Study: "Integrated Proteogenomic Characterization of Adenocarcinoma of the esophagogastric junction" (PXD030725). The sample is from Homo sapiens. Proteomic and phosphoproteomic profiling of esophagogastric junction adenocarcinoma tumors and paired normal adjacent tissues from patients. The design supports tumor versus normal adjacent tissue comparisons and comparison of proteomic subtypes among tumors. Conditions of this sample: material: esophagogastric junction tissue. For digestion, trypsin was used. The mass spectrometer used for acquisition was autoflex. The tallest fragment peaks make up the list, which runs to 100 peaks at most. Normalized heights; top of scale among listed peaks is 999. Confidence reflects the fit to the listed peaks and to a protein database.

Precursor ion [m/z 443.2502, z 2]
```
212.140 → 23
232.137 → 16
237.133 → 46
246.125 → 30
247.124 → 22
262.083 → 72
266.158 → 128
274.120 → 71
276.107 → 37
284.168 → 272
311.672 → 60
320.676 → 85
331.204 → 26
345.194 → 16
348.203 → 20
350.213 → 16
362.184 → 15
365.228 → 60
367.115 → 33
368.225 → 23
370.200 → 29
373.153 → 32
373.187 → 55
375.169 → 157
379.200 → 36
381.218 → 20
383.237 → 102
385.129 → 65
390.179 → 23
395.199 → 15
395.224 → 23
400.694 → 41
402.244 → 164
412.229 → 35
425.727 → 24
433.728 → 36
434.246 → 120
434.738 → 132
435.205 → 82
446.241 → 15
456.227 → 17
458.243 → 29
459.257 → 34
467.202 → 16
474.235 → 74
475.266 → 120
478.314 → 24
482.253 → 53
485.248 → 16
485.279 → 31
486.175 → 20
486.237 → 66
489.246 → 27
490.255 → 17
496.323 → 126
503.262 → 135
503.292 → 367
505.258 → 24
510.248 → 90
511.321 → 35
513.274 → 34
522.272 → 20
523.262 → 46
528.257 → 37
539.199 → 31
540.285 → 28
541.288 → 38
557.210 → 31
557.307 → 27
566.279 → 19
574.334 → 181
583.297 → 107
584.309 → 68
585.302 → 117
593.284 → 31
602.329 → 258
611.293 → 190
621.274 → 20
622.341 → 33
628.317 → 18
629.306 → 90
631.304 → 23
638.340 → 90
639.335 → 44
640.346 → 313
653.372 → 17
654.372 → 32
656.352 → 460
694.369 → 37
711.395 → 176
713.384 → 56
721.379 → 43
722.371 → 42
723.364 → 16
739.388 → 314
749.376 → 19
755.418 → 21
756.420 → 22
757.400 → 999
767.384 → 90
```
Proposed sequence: KTC[Carbamidomethyl]IVHK - secure, 99%
Modified residues: carbamidomethylation on C3 | Molecular formula: C38H68N12O10S | Calculated monoisotopic mass: 884.4902 Da | Precursor mass error: -4.9 ppm | Cleavages seen: 6 of 6 | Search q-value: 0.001 | Measured neutral mass: 884.486 Da | Residues whose order the peaks leave open: none
Marked peaks: 284.168 -> y2 | 383.237 -> y3 | 496.323 -> y4 | 656.352 -> y5 | 757.400 -> y6 | 379.200 -> y6(2+) | 390.179 -> b3 | 503.262 -> b4 | 602.329 -> b5 | 739.388 -> b6 | 370.200 -> b6(2+) | 266.158 -> y2-18 | 365.228 -> y3-18 | 478.314 -> y4-18 | 212.140 -> b2-18 | 373.153 -> b3-17 | 485.248 -> b4-18 | 486.237 -> b4-17 | 585.302 -> b5-17 | 721.379 -> b6-18 | 362.184 -> a3 | 475.266 -> a4 | 574.334 -> a5 | 711.395 -> a6 | 434.246 -> p-18(2+) | 434.738 -> p-17(2+) | 237.133 -> internal VH | 246.125 -> internal C[Carbamidomethyl]I-28 | 262.083 -> internal TC[Carbamidomethyl] | 274.120 -> internal C[Carbamidomethyl]I | 373.187 -> internal C[Carbamidomethyl]IV | 375.169 -> internal TC[Carbamidomethyl]I | 474.235 -> internal TC[Carbamidomethyl]IV | 510.248 -> internal C[Carbamidomethyl]IVH
Further peaks fit a co-eluting peptide: SC[Carbamidomethyl]HTAVGR/2 at m/z 444.21, with 232.137 -> y2 | 385.129 -> b3 | 402.244 -> y4 | 486.175 -> b4 | 503.292 -> y5 | 557.210 -> b5 | 640.346 -> y6